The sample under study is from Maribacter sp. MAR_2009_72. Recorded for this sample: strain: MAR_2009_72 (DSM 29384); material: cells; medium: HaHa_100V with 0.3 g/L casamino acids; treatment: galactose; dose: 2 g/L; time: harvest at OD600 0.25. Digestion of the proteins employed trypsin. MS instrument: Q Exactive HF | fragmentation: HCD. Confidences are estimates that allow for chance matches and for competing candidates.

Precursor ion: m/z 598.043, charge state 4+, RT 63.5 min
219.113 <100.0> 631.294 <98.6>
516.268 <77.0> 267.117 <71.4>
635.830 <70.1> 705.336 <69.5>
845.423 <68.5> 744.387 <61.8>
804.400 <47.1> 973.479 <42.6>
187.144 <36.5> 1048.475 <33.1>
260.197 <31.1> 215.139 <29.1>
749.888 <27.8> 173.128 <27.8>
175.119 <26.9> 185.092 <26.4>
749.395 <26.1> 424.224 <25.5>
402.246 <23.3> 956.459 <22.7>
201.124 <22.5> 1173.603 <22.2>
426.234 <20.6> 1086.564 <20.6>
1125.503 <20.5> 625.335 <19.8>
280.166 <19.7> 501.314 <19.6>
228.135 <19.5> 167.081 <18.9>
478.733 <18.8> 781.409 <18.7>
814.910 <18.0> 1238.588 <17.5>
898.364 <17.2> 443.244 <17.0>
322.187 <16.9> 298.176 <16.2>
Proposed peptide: KQWFDVEDAPSLQTIN(+0.98)GHFR, probability 99%
PTMs: deamidation on N16
Elemental formula: C108H157N29O33
Monoisotopic mass: 2388.1499 Da
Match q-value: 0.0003
Residues whose order the peaks leave open: K1-W3, F4-D5, E7-D8, G17-H18
Ions assigned: 167.081 [int(PS-H2O)], 173.128 [int(SL-CO)], 175.119 [y_1], 185.092 [int(PS)], 187.144 [int(TI-CO)], 201.124 [int(SL)], 215.139 [int(TI)], 280.166 [int(PSL-H2O)], 298.176 [int(PSL)], 322.187 [y_2], 424.224 [y_11^3+], 426.234 [int(PSLQ)], 443.244 [b_3], 478.733 [y_8-NH3^2+], 516.268 [y_4], 631.294 [y_5], 635.830 [y_11^2+], 705.336 [b_5], 744.387 [y_6], 804.400 [b_6], 845.423 [y_7], 956.459 [y_8-NH3], 973.479 [y_8], 1048.475 [b_8], 1086.564 [y_9], 1173.603 [y_10]